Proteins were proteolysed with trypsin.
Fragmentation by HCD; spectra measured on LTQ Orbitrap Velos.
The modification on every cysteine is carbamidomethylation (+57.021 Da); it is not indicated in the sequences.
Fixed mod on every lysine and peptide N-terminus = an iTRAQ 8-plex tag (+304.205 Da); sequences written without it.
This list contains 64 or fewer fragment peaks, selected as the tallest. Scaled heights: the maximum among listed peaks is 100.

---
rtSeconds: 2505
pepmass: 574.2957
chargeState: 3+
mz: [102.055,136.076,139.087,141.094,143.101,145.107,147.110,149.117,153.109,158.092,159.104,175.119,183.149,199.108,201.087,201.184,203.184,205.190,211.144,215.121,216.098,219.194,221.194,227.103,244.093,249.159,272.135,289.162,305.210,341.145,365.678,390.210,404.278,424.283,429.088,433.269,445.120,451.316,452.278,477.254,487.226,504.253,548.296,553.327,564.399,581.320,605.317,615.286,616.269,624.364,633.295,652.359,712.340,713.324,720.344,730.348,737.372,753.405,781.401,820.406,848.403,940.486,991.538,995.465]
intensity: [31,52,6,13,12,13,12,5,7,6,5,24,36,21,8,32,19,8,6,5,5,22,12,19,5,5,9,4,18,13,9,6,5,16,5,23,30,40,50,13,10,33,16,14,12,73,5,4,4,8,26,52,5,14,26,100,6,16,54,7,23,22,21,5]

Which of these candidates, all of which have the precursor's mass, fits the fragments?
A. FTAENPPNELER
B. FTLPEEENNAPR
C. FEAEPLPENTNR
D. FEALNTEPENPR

(C)
The counts of b and y ions that match are 5 for A, 3 for B, 13 for C and 4 for D.

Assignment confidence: 99%
Peak labels: 730.348 (y6), 581.320 (b2), 781.401 (b4), 652.359 (b3), 452.278 (b1), 183.149 (int. PL-28), 504.253 (y4), 102.055 (immonium E), 633.295 (y5), 175.119 (y1), 940.486 (y8), 991.538 (b6), 199.108 (int. EP-28), 227.103 (int. EP), 305.210 (whole tag), 753.405 (a4), 424.283 (a1), 713.324 (y6-17), 553.327 (a2), 341.145 (int. PEN), 487.226 (y4-17), 365.678 (y6^2), 272.135 (y2-17), 201.087 (int. EA), 624.364 (a3), 158.092 (y1-17), 390.210 (y3), 211.144 (int. PL), 216.098 (int. NT), 712.340 (y6-18), 244.093 (int. EN), 616.269 (y5-17), 615.286 (y5-18), 289.162 (y2)